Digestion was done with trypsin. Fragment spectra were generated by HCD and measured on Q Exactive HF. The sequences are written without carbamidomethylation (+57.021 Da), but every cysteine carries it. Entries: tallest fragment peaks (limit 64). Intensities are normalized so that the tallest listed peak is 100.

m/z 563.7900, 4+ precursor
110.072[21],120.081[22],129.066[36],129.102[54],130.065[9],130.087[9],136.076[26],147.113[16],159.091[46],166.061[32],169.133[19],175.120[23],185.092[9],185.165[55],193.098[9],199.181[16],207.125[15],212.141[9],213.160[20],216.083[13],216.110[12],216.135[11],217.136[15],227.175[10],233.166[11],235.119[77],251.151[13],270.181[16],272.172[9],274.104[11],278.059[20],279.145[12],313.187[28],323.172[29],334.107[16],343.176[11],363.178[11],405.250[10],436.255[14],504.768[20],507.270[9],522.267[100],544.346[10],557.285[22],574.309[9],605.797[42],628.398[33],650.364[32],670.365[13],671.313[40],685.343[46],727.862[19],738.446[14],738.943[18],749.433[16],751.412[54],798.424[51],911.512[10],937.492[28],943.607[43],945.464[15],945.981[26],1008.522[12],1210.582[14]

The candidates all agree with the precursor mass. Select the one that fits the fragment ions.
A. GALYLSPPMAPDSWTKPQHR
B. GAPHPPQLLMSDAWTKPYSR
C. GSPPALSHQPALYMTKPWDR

Answer: B (GAPHPPQLLMSDAWTKPYSR). Counting the matched b and y ions gives 2 for A, 19 for B and 2 for C.

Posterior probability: 99%
Peaks accounted for: 110.072 = imm(H), 129.066 = b2, 136.076 = imm(Y), 159.091 = imm(W), 175.120 = y1, 199.181 = internal LL-CO, 207.125 = internal PH-CO, 227.175 = internal LL, 235.119 = internal PH, 274.104 = internal SDA, 279.145 = b6^2+, 323.172 = internal PPQ, 334.107 = internal MSD, 343.176 = b7^2+, 363.178 = b4, 436.255 = internal PPQL, 504.768 = y8^2+, 522.267 = y4, 557.285 = b6, 605.797 = y10^2+, 650.364 = y5, 670.365 = internal PHPPQL, 671.313 = y11^2+, 685.343 = b7, 727.862 = y12^2+, 751.412 = y6, 798.424 = b8, 911.512 = b9, 937.492 = y7, 1008.522 = y8, 1210.582 = y10